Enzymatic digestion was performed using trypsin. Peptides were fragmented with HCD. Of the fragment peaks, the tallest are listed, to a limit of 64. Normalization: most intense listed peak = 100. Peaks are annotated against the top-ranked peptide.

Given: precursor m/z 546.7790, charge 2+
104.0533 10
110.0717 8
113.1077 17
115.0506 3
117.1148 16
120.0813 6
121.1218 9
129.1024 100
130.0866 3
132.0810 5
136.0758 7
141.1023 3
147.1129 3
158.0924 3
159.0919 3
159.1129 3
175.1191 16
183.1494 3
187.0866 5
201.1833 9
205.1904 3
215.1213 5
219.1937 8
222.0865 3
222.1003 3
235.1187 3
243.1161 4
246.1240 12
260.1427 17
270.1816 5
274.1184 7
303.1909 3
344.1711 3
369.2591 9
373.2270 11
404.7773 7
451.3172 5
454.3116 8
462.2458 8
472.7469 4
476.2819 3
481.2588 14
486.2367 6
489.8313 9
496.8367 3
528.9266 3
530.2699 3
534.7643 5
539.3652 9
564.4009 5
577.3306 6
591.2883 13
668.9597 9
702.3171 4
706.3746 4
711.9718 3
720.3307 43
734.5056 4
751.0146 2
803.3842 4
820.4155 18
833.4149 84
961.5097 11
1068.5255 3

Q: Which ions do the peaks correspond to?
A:
833.4149	y6
720.3307	y5
260.1427	b2
175.1191	y1
481.2588	y7++
591.2883	y4
373.2270	b3
961.5097	y7
104.0533	immonium M
462.2458	y3
472.7469	y7-NH3++
702.3171	y5-H2O
243.1161	b2-NH3
344.1711	y2-NH3
159.0919	immonium W
158.0924	y1-NH3

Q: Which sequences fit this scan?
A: MKIEETWR [99%]

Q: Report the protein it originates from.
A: Nesprin-2 (SYNE2, Q8WXH0), residues 6129 to 6136.

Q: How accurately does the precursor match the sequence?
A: Theory gives m/z 546.7790; the error is then +0.1 ppm.

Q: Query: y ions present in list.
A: y1, y3, y4, y5, y6 and y7.

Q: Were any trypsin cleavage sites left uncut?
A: Missed cleavages: 1; C-terminal to K2.